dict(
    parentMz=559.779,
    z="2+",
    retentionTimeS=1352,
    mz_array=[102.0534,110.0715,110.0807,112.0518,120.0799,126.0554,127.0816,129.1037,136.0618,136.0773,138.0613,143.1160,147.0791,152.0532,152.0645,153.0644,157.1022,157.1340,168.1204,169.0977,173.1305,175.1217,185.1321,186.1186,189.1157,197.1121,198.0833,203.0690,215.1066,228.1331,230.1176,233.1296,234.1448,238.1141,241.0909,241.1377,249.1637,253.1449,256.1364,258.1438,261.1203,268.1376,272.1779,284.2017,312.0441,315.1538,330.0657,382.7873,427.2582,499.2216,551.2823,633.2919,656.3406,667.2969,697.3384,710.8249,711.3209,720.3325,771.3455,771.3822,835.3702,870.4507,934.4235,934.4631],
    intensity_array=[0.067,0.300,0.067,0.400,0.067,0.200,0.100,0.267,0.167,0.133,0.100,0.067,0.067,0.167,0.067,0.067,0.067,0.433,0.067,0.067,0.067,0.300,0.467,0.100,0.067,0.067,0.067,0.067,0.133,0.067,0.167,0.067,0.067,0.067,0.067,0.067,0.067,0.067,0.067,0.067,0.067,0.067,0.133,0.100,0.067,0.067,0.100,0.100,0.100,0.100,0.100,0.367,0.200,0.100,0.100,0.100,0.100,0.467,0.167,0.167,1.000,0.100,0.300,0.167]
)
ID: ALVDSPDM(+15.99)VR
Conf.: high, 95%
Modified residues: oxidation on M8
Chemical formula: C46H79N13O17S
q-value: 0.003
Source protein: Large ribosomal subunit protein eL14 domain-containing protein (F8388_003714, A0A7J6F744)
Position in protein: 36-45
Species: Cannabis sativa
Order not shown by the fragments: A1-L2, P6-V9
Fragment assignments:
* 835.3702 = y7
* 185.1321 = b2
* 720.3325 = y6
* 157.1340 = a2
* 633.2919 = y5
* 175.1217 = y1
* 934.4235 = y8
* 656.3406 = y6-CH4SO
* 284.2017 = b3
* 551.2823 = p-NH3++

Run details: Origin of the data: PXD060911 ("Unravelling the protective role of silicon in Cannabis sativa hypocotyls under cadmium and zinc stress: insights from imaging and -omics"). Species sampled: Cannabis sativa. About 50 mg hypocotyl lysed (PreOmics iST), homogenized, sequentially extracted into 3 cell wall protein fractions, Bradford quantified, 50 µg digested (iST); nanoLC (Eksigent NanoLC-425) coupled to TripleTOF 6600+. Proteolysis was carried out with trypsin. Fragmentation by CID; spectra measured on TripleTOF 6600.